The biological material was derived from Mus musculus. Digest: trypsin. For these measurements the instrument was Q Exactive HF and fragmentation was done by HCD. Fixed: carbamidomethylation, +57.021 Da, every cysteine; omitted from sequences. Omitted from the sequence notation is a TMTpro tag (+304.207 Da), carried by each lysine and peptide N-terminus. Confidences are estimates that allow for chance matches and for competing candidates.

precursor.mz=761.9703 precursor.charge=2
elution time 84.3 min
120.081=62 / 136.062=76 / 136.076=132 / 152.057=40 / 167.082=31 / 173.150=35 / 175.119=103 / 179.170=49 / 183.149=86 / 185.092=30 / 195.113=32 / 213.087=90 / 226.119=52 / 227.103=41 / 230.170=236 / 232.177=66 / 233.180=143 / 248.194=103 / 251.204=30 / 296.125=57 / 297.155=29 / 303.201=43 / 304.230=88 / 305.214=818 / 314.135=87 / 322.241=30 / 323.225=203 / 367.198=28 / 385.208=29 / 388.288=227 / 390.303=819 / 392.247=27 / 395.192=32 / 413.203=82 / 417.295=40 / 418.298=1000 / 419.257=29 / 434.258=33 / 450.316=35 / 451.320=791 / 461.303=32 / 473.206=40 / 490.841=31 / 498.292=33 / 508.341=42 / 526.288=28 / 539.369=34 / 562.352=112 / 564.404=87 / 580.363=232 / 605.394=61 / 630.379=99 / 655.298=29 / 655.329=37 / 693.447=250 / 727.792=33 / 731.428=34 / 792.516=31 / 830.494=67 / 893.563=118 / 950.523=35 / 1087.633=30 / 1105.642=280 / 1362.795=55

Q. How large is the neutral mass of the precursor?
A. 1521.926 Da, obtained as 2 × (m/z − 1.00728).

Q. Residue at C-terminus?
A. K, that is, lysine.

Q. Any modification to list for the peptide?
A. No, nothing to report.

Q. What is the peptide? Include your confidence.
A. LPDTVLEK (0.99)

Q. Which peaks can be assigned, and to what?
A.
ion	m/z
int PD-CO	185.092
int PD	213.087
int PDT-H2O	296.125
whole tag	305.214
int PDT	314.135
a1	390.303
int PDTV	413.203
b1	418.298
y1	451.320
int PDTVL	526.288
y2-H2O	562.352
y2	580.363
b3	630.379
int PDTVLE	655.329
y3	693.447
b4	731.428
y4	792.516
b5	830.494
y5	893.563
y7-H2O	1087.633
y7	1105.642

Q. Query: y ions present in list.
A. y1, y2, y3, y4, y5 and y7.

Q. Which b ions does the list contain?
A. b1, b3, b4 and b5.

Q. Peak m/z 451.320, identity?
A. You are looking at y1 at m/z 451.320, which corresponds to the last residue (K), charge 1+.

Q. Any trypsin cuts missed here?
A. Zero missed sites.